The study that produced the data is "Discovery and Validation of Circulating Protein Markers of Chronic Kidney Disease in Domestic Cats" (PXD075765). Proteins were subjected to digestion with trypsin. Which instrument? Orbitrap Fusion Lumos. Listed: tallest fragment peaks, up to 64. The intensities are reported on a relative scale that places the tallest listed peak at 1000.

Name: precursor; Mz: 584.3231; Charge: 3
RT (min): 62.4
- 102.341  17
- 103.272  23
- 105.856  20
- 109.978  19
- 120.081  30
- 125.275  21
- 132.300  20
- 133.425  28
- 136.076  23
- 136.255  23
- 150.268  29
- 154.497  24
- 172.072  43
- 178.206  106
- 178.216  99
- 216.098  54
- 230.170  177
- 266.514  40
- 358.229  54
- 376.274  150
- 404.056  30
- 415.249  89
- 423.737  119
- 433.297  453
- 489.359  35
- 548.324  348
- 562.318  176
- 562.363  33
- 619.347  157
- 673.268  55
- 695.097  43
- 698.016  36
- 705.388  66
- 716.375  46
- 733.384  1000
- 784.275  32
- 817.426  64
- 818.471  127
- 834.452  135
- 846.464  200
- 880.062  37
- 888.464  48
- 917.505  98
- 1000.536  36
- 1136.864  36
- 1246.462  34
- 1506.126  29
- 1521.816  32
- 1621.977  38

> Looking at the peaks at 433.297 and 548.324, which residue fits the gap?
A difference of 115.027 is observed; it matches aspartate (D), residue mass 115.027.

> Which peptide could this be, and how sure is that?
(tmt)-QGFGNIATNADGK(tmt)
Match confidence: confident

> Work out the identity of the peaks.
y1 +K(tmt) 376.274; y2 +G 433.297; y3 +D 548.324; y6 +TNA 834.452; b1 +(tmt)-Q 358.229; b2 +G 415.249; b3 +F 562.318; b5 +GN 733.384; b6 +I 846.464; b7 +A 917.505; y5-17 716.375; y6-17 817.426; y7-17 888.464; b8-18 1000.536; a5 705.388; a6 818.471; int. GN 172.072; int. TN 216.098; immonium F 120.081; cleaved tag 230.170

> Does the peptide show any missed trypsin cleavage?
Zero.

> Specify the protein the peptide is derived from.
Fibrinogen beta chain (FGB, A0ABI7Z0Z5), residues 341 to 353.